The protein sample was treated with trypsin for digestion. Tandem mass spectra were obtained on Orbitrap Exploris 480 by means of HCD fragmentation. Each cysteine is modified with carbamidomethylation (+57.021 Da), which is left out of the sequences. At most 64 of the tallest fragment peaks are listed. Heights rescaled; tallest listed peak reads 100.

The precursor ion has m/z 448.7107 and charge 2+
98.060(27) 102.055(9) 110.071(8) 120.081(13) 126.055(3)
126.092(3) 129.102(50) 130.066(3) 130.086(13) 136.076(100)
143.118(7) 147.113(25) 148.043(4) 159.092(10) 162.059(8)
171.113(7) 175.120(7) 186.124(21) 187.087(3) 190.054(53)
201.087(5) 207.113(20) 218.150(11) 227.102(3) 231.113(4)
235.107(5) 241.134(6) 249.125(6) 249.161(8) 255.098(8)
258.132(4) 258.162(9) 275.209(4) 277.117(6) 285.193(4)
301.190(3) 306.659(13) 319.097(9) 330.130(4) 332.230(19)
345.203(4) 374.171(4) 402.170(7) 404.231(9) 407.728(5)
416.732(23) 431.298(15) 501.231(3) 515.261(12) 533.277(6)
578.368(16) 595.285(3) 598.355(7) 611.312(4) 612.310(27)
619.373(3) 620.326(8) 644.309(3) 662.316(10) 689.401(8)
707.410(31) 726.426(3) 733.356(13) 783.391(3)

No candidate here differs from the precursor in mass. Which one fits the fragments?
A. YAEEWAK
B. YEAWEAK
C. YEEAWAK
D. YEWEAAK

Pick A, YAEEWAK. Matched ions (b and y): 7 for A, 4 for B, 4 for C and 3 for D.

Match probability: 99%
Ions assigned:
y1 147.113
y2 218.150
y3 404.231
y4 533.277
y5 662.316
y6 733.356
b2 235.107
y1-H2O 129.102
y1-NH3 130.086
y4-H2O 515.261
y4-H2O++ 258.132
y5-H2O 644.309
a2 207.113
internal AEE 330.130
imm(E) 102.055
imm(Y) 136.076
imm(W) 159.092